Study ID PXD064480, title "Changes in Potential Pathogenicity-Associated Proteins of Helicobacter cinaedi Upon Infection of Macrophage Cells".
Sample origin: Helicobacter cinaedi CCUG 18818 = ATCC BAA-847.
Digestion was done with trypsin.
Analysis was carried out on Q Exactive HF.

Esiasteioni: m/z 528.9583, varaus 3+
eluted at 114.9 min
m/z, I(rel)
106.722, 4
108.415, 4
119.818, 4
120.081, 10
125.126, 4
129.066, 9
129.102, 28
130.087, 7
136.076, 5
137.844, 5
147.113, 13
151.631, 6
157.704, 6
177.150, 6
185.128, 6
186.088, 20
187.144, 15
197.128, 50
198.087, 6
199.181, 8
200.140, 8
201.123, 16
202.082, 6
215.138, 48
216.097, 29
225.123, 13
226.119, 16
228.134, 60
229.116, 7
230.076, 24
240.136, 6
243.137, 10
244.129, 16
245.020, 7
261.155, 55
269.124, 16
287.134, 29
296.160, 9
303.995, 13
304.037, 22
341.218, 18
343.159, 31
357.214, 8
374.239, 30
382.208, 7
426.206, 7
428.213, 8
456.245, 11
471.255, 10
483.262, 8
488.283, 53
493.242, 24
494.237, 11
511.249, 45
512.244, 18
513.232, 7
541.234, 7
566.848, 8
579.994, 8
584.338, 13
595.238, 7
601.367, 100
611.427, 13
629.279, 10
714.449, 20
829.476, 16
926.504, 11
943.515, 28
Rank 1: EIANTLNDILNLNK, probability 99%
Modified residues: none; Calculated mass: 1583.8519 Da; Mass error: +0.7 ppm; Share of listed intensity explained: 68%; Backbone bonds with an ion: 10 of 13; Organism: Helicobacter cinaedi; Observed mass: 1583.853 Da; Stretches of unproven order: E1-I2, A3-N4, T5-L6
Explained peaks:
y1-H2O: 129.10
y1-NH3: 130.09
y1: 147.11
int IA: 185.13
int AN: 186.09
int NT-H2O: 198.09
int LN-CO: 200.14
int ND-CO: 202.08
a2: 215.14
int NT: 216.10
b2-H2O: 225.12
int LN: 228.13
int ND: 230.08
b2: 243.14
y2-NH3: 244.13
y2: 261.16
int ANT-H2O: 269.12
int ANT: 287.13
b3-H2O: 296.16
int ILN: 341.22
int LND: 343.16
y3-NH3: 357.21
y3: 374.24
b4: 428.21
int LNDI: 456.25
y4-NH3: 471.26
y4: 488.28
b5-H2O: 511.25
y5-NH3: 584.34
y5: 601.37
y6: 714.45
y7: 829.48
y8: 943.52